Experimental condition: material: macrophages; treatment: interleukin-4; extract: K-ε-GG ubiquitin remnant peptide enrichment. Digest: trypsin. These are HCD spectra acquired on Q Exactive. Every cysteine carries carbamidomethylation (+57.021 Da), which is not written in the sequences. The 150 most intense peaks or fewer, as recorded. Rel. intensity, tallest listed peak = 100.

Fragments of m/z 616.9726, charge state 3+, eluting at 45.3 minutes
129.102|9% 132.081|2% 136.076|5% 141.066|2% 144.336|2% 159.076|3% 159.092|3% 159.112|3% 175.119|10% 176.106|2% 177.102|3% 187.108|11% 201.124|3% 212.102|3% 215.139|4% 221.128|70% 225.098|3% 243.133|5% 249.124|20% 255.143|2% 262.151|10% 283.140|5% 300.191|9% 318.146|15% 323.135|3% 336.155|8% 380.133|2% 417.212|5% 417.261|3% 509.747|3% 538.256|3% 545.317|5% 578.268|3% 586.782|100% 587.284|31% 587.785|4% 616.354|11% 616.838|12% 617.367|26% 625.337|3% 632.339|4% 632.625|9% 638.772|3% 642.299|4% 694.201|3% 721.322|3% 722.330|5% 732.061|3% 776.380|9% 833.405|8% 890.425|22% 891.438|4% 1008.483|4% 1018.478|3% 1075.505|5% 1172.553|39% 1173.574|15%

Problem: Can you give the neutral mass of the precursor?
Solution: 1847.896 Da, obtained as 3 × (m/z − 1.00728).

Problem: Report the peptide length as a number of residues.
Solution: Length: 17 residues.

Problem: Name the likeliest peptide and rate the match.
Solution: TFSVLEPGGAGGCAQK(+114.04)R [0.99]

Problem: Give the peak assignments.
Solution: 159.112 -> int(SV-CO) | 175.119 -> y1 | 187.108 -> int(SV) | 212.102 -> int(PGG) | 215.139 -> int(LE-CO) | 221.128 -> a2 | 243.133 -> int(LE) | 249.124 -> b2 | 283.140 -> int(PGGA) | 300.191 -> int(SVL) | 318.146 -> b3-H2O | 336.155 -> b3 | 417.261 -> y2 | 509.747 -> y9++ | 538.256 -> y10++ | 545.317 -> y3 | 578.268 -> y11-NH3++ | 586.782 -> y11++ | 587.284 -> y11++ M+1 | 587.785 -> y11++ M+2 | 642.299 -> y12-H2O++ | 776.380 -> y5 | 833.405 -> y6 | 890.425 -> y7 | 1018.478 -> y9 | 1075.505 -> y10 | 1172.553 -> y11